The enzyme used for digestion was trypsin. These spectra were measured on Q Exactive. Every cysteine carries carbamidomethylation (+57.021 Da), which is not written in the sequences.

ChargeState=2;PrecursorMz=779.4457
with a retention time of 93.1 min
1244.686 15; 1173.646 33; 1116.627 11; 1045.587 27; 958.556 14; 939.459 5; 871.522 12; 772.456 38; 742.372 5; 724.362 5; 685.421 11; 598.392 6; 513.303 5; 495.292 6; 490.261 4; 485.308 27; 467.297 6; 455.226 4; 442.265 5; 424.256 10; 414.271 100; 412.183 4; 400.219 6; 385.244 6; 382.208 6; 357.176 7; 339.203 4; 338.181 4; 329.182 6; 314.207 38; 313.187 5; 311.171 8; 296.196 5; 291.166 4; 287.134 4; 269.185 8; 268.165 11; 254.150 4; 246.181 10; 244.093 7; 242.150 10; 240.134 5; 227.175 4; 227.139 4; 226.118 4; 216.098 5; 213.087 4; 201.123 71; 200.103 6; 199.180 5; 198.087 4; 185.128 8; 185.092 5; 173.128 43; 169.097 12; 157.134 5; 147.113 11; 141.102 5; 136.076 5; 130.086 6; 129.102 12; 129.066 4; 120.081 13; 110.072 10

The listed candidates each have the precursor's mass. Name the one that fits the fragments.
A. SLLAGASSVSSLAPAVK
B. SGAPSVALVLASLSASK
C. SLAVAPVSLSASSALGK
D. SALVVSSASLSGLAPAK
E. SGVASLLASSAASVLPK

Best fit: A

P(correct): 99%
Explained peaks:
mz,ion
129.066,AG internal
129.102,y1-18
130.086,y1-17
141.102,AP-28 internal
147.113,y1
157.134,LA-28 internal
169.097,AP internal
173.128,a2
185.128,LA internal
198.087,GAS-18 internal
199.180,LL-28 internal
200.103,AGA internal
201.123,b2
216.098,GAS internal
227.175,LL internal
240.134,APA internal
242.150,LAG internal
246.181,y2
268.165,PAV internal
287.134,AGAS internal
296.196,b3-18
313.187,LAGA internal
314.207,b3
339.203,APAV internal
385.244,b4
414.271,y4
424.256,b5-18
442.265,b5
485.308,y5
495.292,b6-18
513.303,b6
598.392,y6
685.421,y7
772.456,y8
871.522,y9
958.556,y10
1045.587,y11
1116.627,y12
1173.646,y13
1244.686,y14